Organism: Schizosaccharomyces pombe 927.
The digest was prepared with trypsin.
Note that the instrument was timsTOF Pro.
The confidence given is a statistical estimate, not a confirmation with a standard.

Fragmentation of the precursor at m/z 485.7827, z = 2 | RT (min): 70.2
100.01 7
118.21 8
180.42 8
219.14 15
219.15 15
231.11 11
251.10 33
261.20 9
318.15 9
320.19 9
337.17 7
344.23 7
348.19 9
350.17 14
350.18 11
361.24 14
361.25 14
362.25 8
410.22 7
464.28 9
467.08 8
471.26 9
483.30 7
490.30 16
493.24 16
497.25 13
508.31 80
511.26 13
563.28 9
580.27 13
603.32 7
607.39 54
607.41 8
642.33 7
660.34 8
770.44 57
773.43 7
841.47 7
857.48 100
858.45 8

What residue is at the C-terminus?
Residue: lysine (K).

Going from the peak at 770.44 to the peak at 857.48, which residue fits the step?
It works out to 87.04, which fits serine (S) (residue mass 87.03).

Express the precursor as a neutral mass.
M = (m/z − 1.00728) × 2 = 969.551 Da.

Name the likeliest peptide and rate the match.
LSYVFTIK (prob. 0.99)

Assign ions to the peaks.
{"int. SY": 251.10, "int. VFT": 348.19, "y_3": 361.25, "y_4-H2O": 490.30, "y_4": 508.31, "int. YVFT": 511.26, "y_5": 607.39, "y_6": 770.44, "y_7": 857.48}

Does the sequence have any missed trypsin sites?
None were missed.